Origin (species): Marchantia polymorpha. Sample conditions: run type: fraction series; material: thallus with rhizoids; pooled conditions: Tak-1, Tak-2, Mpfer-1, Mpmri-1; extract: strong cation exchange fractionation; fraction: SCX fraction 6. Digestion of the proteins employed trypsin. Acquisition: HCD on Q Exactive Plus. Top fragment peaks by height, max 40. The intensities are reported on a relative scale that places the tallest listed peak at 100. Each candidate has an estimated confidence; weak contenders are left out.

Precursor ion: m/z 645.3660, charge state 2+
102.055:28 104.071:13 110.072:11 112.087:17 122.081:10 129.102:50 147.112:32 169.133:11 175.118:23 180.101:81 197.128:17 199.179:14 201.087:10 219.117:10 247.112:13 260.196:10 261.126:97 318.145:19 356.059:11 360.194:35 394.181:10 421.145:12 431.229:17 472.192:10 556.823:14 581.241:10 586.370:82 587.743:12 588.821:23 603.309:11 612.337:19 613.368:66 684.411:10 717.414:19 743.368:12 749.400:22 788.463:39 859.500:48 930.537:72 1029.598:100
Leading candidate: IM[Oxidation]VAAAQSNLKK
Confidence: high
Modifications: oxidation on M2 | Formula: C55H100N16O17S | Monoisotopic mass: 1288.7173 Da | Matched intensity: 60% | Bond coverage: 7 of 11 | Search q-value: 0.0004 | Protein: Aldehyde dehydrogenase domain-containing protein (AXG93_3825s1230, A0A176W9A7) | Location: 306-317 | Organism: Marchantia polymorpha | Neutral mass: 1288.717 Da
Ion assignments:
102.055 28 unknown
104.071 13 unknown
110.072 11 unknown
112.087 17 unknown
122.081 10 unknown
129.102 50 y1-H2O
147.112 32 y1
169.133 11 unknown
175.118 23 unknown
180.101 81 unknown
197.128 17 b2-CH4SO
199.179 14 unknown
201.087 10 unknown
219.117 10 int M[Oxidation]V-CO
247.112 13 int M[Oxidation]V
260.196 10 unknown
261.126 97 b2
318.145 19 int M[Oxidation]VA
356.059 11 unknown
360.194 35 b3
394.181 10 unknown
421.145 12 unknown
431.229 17 b4
472.192 10 unknown
556.823 14 y11-CH4SO++
581.241 10 unknown
586.370 82 unknown
587.743 12 unknown
588.821 23 y11++
603.309 11 unknown
612.337 19 unknown
613.368 66 parent-CH4SO++
684.411 10 unknown
717.414 19 y6
743.368 12 unknown
749.400 22 unknown
788.463 39 y7
859.500 48 y8
930.537 72 y9
1029.598 100 y10